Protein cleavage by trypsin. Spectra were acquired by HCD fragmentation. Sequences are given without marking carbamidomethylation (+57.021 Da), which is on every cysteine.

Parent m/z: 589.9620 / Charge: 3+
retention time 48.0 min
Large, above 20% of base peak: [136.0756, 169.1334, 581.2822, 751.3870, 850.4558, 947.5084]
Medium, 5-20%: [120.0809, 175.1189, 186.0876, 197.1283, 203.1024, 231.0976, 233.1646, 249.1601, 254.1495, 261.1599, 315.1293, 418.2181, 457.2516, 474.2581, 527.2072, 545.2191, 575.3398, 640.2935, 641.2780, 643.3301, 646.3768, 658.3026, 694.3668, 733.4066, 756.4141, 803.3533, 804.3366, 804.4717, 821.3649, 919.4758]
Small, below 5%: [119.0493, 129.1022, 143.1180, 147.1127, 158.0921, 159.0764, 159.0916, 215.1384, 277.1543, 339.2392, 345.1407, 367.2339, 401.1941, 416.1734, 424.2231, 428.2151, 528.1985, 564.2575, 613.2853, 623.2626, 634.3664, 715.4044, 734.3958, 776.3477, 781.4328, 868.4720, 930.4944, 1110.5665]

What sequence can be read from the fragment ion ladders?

Precursor neutral mass is 1766.864 Da (m/z 589.9620, charge state 3+).

y ions, from the C-terminus, starting at water plus a proton (19.018):
y1 175.1189: +156.1011 = R
y3 418.2181: +243.0992 = a gap that may be D + Q, or E + N, or G + W (this step gives no order)
y4 581.2822: +163.0641 = Y
y5 694.3668: +113.0846 = L/I
y6 751.3870: +57.0202 = G
y7 850.4558: +99.0688 = V
y8 947.5084: +97.0526 = P
y9 1110.5665: +163.0581 = Y
Subtracting the last y ion from MH+: 657.30 = a gap that this step does not resolve

The b series is read from the N-terminus and starts from a proton (1.007):
b2 231.0976: +230.0903 = a gap that may be E + T, or M + V (this step gives no order)
b3 345.1407: +114.0431 = N
b4 416.1734: +71.0327 = A
b5 545.2191: +129.0457 = a mass that would fit E
b6 658.3026: +113.0835 = L/I
b7 821.3649: +163.0623 = Y

Combined: <gap 230.0903>NA<gap 129.0457>LYPVGLY<gap 243.0992>R. These steps give only the mass of each gap. L = Leu or Ile.

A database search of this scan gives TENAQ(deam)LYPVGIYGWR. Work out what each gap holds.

TE weighs 230.090, for the gap of 230.0903.
Q(deam) weighs 129.043, for the gap of 129.0457.
GW weighs 243.101, for the gap of 243.0992.
The peptide's calculated mass is 1766.863 Da.

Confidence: probable, 95%
What each peak is:
immonium Y: 136.08
y1-NH3: 158.09
immonium W: 159.09
int PV-CO: 169.13
y1: 175.12
int NA: 186.09
int PV: 197.13
a2: 203.10
b2: 231.10
int LY-CO: 249.16
int PVG: 254.15
int LY: 277.15
int ENA: 315.13
b3: 345.14
int PVGI: 367.23
y3-NH3: 401.19
b4: 416.17
y3: 418.22
int NAQ(deam)L: 428.22
y8++: 474.26
b5-H2O: 527.21
b5-NH3: 528.20
b5: 545.22
y4-NH3: 564.26
y4: 581.28
b6-H2O: 640.29
b6-NH3: 641.28
b6: 658.30
y5: 694.37
y6: 751.39
b7-H2O: 803.35
b7-NH3: 804.34
b7: 821.36
y7: 850.46
y8: 947.51
y9: 1110.57